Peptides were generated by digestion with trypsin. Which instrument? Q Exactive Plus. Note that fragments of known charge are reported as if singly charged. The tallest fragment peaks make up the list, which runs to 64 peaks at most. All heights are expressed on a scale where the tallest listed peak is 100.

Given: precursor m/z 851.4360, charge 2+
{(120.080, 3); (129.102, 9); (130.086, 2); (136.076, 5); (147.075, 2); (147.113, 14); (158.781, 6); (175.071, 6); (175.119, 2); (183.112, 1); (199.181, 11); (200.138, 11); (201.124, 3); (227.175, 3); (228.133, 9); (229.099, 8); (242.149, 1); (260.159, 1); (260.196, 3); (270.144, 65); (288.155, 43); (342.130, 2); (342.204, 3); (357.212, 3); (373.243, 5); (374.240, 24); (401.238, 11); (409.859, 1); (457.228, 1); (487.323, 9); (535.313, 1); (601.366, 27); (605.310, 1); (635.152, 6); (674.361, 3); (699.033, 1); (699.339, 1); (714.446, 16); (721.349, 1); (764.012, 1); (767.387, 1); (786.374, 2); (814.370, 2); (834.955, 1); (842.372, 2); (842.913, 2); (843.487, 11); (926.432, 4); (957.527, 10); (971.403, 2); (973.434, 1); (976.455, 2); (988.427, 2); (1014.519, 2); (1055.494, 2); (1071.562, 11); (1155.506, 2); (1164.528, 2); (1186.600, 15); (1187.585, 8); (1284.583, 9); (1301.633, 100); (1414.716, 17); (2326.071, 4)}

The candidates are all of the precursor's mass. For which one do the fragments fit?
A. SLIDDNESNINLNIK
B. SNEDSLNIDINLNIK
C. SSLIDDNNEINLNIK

Result: C, SSLIDDNNEINLNIK.

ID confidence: 99%
Fragment assignments:
129.102	y1-H2O
130.086	y1-NH3
147.075	a2
147.113	y1
175.071	b2
183.112	SL-H2O internal
199.181	LI-CO internal
200.138	IN-CO internal
201.124	SL internal
227.175	LI internal
228.133	IN internal
260.159	a3
260.196	y2
270.144	b3-H2O
288.155	b3
342.204	LID internal
357.212	y3-NH3
373.243	a4
374.240	y3
401.238	b4
457.228	LIDD internal
487.323	y4
601.366	y5
699.339	y12-NH3++
714.446	y6
842.913	parent-NH3++
843.487	y7
957.527	y8
971.403	b9-NH3
988.427	b9
1186.600	y10
1301.633	y11
1414.716	y12